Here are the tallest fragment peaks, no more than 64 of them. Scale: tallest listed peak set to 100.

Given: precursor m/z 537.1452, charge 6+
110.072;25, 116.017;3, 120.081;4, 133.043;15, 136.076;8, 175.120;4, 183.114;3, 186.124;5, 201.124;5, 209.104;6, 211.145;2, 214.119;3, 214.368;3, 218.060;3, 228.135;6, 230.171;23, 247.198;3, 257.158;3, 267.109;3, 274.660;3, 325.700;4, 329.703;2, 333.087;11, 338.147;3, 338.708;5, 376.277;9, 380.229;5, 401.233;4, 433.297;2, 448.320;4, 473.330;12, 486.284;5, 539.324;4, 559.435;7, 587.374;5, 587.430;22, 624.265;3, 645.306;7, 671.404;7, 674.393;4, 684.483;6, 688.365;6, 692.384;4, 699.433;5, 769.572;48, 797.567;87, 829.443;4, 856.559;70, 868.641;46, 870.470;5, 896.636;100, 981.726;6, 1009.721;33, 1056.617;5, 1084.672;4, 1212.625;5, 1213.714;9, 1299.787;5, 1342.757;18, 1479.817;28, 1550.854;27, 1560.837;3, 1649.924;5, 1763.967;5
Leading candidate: (tmt)-K(tmt)PLVLC(cam)GDLNVAHEEIDLRNPK(tmt)
Estimated probability: 99%
Other contenders: none
Molecular formula: C134[13C]12H244N35[15N]3O40S
Bond coverage: 17 of 21
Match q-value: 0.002
Protein match: DNA repair nuclease/redox regulator APEX1 (APEX1, P27695)
Location: 203-224
Precursor neutral mass: 3216.828 Da
Order not shown by the fragments: C6-D8, I16-D17, L18-R19
Peak identities: 376.277 = y1, 473.330 = y2, 587.374 = y3, 856.559 = y5, 1084.672 = y7, 1213.714 = y8, 1342.757 = y9, 1479.817 = y10, 1550.854 = y11, 1649.924 = y12, 1763.967 = y13, 587.430 = b1, 684.483 = b2, 797.567 = b3, 896.636 = b4, 1009.721 = b5, 671.404 = b8^2, 559.435 = a1, 769.572 = a3, 868.641 = a4, 981.726 = a5, 186.124 = int NV-CO, 209.104 = int AH, 211.145 = int PL, 214.119 = int NV, 218.060 = int C(cam)G, 228.135 = int LN, 267.109 = int HE, 333.087 = int C(cam)GD, 338.147 = int AHE, 110.072 = immonium H, 133.043 = immonium C(cam), 230.171 = whole tag

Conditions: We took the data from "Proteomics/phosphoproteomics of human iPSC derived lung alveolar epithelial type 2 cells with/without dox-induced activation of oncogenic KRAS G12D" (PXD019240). Organism: Homo sapiens. Experimental condition: strain: iPSC line with NKX2-1 GFP and SFTPC tdTomato reporters; material: iPSC-derived alveolar epithelial type 2 cells; genotype: doxycycline-inducible KRAS G12D in AAVS1; extract: whole proteome; tmt mix: doxycycline vs vehicle. Protease for the digest: trypsin. The mass spectrometer was Q Exactive HF-X. Charge deconvolution was applied to those fragments whose charge was readable.